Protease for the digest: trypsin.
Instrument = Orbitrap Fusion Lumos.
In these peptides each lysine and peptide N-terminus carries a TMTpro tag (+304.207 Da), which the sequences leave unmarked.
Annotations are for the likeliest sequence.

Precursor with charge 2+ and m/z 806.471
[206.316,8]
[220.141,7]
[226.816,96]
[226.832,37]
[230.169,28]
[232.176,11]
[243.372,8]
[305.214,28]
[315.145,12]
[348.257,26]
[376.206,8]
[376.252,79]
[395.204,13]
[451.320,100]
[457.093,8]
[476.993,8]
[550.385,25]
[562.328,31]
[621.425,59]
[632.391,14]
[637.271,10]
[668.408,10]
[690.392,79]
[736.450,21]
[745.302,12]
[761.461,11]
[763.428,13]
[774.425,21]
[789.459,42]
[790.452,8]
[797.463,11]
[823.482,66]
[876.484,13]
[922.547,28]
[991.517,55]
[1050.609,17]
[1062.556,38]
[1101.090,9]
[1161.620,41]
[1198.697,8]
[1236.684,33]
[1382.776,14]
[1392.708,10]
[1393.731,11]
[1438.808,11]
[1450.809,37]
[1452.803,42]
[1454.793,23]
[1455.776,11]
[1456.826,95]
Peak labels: 451.320 is y1; 690.392 is b3; 376.252 is b1; 823.482 is y5; 621.425 is y3; 991.517 is b6; 789.459 is b4; 1161.620 is b8; 1062.556 is b7; 1236.684 is y8; 562.328 is b2; 305.214 is cleaved tag; 922.547 is y6; 348.257 is a1; 550.385 is y2; 736.450 is y4; 1050.609 is y7; 876.484 is b5; 315.145 is int WQ; 761.461 is a4; 797.463 is precursor-H2O(2+)
Match: AWQVSDAVK
P(correct): 99%
Runners-up: nothing close
Modifications: only the fixed ones | Formula: C61[13C]14H120N14[15N]4O20 | Monoisotopic mass: 1610.9277 Da | Cleavages seen: 8 of 8 | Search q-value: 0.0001